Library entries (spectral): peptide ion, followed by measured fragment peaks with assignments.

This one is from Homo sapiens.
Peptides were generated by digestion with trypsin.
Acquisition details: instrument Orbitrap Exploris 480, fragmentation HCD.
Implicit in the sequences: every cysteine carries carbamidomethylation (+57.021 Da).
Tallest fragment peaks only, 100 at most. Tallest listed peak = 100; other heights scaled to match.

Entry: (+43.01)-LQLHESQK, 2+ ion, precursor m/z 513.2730
-----
  120.08 <6>
  129.07 <3>
  129.10 <100> a(1)
  130.09 <21> y(1)-NH3
  131.12 <15>
  133.04 <12>
  135.04 <2>
  136.08 <84>
  147.04 <2>
  147.11 <30> y(1)
  157.10 <22> b(1)
  165.10 <2>
  174.12 <5>
  175.12 <5>
  187.14 <8>
  192.10 <30>
  197.13 <3>
  202.09 <3>
  204.13 <8>
  214.15 <6> internal QL-CO
  216.10 <3> internal SQ
  223.11 <2>
  223.15 <2> internal LH-CO
  225.12 <5>
  227.01 <3>
  227.04 <5>
  237.12 <21> y(4)-H2O++
  240.13 <8>
  242.15 <29> internal QL
  247.11 <3>
  251.15 <6> internal LH
  257.16 <5> a(2)
  258.14 <7> y(2)-NH3
  265.12 <5>
  267.11 <9> internal HE
  268.13 <6> b(2)-NH3
  272.17 <2>
  275.17 <4> y(2)
  285.16 <22> b(2)
  334.19 <2>
  336.19 <2>
  354.14 <3> internal HES
  362.20 <19> y(3)
  363.20 <2>
  364.16 <12>
  366.16 <7>
  380.19 <8> internal LHE
  381.20 <2>
  395.14 <3>
  397.14 <2>
  398.24 <4> b(3)
  400.14 <2>
  456.21 <2>
  467.22 <4> internal LHES
  473.23 <6> y(4)-H2O
  482.20 <3> internal HESQ
  491.24 <19> y(4)
  500.20 <3>
  508.25 <3> internal QLHE
  511.23 <4>
  518.28 <2>
  535.29 <4> b(4)
  577.27 <2>
  578.25 <2>
  595.28 <7>
  596.28 <2>
  598.26 <6>
  600.27 <9>
  610.29 <3> y(5)-H2O
  611.28 <3> y(5)-NH3
  621.33 <2>
  628.30 <40> y(5)
  638.28 <2>
  647.32 <3> b(5)-NH3
  664.34 <4> b(5)
  669.29 <2>
  682.34 <5>
  705.34 <2>
  706.33 <4>
  707.32 <2>
  716.33 <2>
  723.37 <7> y(6)-H2O
  724.36 <5> y(6)-NH3
  733.36 <3> b(6)-H2O
  734.35 <4> b(6)-NH3
  741.39 <43> y(6)
  751.37 <5> b(6)
  758.30 <2>
  759.30 <6>
  760.29 <24>
  835.40 <2>
  836.42 <4>
  851.44 <5> y(7)-H2O
  852.42 <12> y(7)-NH3
  860.35 <3>
  861.34 <12>
  862.36 <5>
  869.45 <12> y(7)
  879.43 <2> b(7)
  880.41 <2>
-----
Probability correct: 85%

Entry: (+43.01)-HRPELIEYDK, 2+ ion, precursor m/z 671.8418
-----
  129.07 <11>
  129.10 <72> y(1)-H2O
  130.09 <49> y(1)-NH3
  136.08 <56> immonium Y
  147.08 <9>
  147.11 <100> y(1)
  153.08 <6> a(1)
  157.06 <4>
  171.08 <5>
  175.07 <7>
  181.07 <5> b(1)
  200.14 <4>
  203.10 <5>
  209.09 <4> internal PE-H2O
  213.09 <7>
  216.10 <23>
  223.16 <4>
  226.12 <15>
  226.15 <11>
  227.02 <10>
  227.05 <5>
  227.10 <5> internal PE
  231.10 <10>
  240.10 <7>
  243.13 <4> internal EL
  244.13 <14> y(2)-H2O
  244.16 <72>
  245.11 <5> y(2)-NH3
  251.15 <5>
  255.14 <4>
  258.11 <12>
  262.08 <5>
  262.14 <80> y(2)
  265.12 <4>
  277.14 <19>
  278.12 <4>
  279.10 <6> internal YD
  284.16 <4>
  294.17 <23>
  320.15 <4> b(2)-NH3
  329.18 <4>
  337.17 <16> b(2)
  340.18 <4> internal PEL
  343.23 <16>
  357.25 <5>
  390.13 <6>
  407.19 <4> y(3)-H2O
  425.20 <48> y(3)
  453.27 <5>
  464.16 <3>
  515.32 <6>
  520.26 <6>
  536.24 <11> y(4)-H2O
  546.24 <8> b(4)-NH3
  554.24 <22> y(4)
  563.26 <9> b(4)
  565.20 <4>
  582.31 <5> internal PELIE
  583.22 <4>
  595.26 <4>
  605.34 <4>
  633.35 <12>
  650.33 <8>
  659.32 <12> b(5)-NH3
  667.33 <4> y(5)
  668.33 <4>
  676.35 <23> b(5)
  678.38 <8>
  718.43 <7>
  744.41 <5>
  746.43 <16>
  761.43 <10>
  772.42 <15> b(6)-NH3
  773.41 <4>
  780.42 <5> y(6)
  789.44 <22> b(6)
  795.30 <4>
  838.41 <9>
  847.48 <10>
  873.45 <8>
  875.47 <41>
  890.48 <10> a(7)
  901.45 <32> b(7)-NH3
  918.48 <49> b(7)
  939.45 <14>
  1006.51 <23> y(8)
  1010.54 <8>
  1016.50 <16>
  1036.51 <5>
  1038.53 <13>
  1053.55 <5> a(8)
  1064.51 <7> b(8)-NH3
  1068.49 <5>
  1081.54 <12> b(8)
  1091.54 <5>
  1129.57 <7>
  1153.56 <29>
  1171.57 <5>
  1179.54 <19> b(9)-NH3
  1196.57 <19> b(9)
-----
Probability correct: 90%